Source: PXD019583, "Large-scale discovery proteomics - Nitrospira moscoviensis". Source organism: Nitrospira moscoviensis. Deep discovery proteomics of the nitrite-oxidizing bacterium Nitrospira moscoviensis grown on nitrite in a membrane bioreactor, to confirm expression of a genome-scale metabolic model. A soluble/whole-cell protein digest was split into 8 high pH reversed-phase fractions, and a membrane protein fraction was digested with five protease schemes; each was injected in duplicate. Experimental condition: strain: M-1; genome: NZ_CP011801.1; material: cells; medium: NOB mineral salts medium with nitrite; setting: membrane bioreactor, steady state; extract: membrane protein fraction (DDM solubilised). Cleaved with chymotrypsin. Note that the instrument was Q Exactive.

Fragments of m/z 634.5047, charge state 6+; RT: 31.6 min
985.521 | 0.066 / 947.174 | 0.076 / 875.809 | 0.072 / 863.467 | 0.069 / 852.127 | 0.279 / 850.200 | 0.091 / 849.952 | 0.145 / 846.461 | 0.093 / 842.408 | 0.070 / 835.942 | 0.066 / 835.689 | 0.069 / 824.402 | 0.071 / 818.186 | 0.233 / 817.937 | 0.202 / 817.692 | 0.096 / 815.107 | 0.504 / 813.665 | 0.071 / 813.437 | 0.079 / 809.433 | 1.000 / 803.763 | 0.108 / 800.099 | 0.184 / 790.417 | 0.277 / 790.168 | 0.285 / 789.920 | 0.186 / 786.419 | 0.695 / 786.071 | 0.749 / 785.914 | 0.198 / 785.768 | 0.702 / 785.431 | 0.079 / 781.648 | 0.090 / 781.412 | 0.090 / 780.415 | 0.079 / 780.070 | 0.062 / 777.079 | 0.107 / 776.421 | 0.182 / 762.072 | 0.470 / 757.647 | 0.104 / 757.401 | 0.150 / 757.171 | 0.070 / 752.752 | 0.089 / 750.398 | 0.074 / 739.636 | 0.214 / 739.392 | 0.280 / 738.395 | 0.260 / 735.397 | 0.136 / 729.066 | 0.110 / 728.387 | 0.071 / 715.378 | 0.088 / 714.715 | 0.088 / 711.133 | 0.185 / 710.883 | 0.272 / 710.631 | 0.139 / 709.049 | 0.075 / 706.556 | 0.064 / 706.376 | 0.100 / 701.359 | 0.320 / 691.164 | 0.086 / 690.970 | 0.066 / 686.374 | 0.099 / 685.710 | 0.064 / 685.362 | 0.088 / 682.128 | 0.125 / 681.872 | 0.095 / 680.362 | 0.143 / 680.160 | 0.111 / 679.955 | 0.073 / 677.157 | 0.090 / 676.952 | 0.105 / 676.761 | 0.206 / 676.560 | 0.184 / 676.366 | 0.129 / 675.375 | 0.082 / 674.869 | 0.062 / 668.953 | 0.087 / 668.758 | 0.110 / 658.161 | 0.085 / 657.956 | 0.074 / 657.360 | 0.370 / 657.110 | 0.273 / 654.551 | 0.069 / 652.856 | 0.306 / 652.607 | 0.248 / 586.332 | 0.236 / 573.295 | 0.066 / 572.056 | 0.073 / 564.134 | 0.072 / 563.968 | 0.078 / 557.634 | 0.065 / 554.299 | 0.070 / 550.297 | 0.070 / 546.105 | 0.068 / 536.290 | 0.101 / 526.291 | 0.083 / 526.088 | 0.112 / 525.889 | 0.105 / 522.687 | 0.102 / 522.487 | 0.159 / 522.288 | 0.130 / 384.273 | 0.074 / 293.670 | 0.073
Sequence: RVKSDDLERKLETARQESAAAAKAVDDANKQMAAL with an M+2 precursor - 90%
PTMs: none
Formula: C157H271N51O56S
Monoisotopic mass: 3798.9646 Da
Matched intensity: 20%
From protein: OmpA-like domain-containing protein (NITMOv2_2507, A0A0K2GD97)
Species: Nitrospira moscoviensis
Precursor neutral mass: 3800.985 Da (M+2 peak)
Order not shown by the fragments: R1-K3, S4-D5, L7-R9, K10-E17, V25-D26, A28-L35
Peak annotations:
ion	m/z
b5^2	293.670
b3	384.273
b9^2	550.297
b5	586.332
b17^3	685.710
b6	701.359
b18^3	714.715
b19^3	738.395
b20^3	762.072
b22^3	809.433
y8	846.461
b23^3	852.127
b24^3	875.809
b26^3	947.174
b27^3	985.521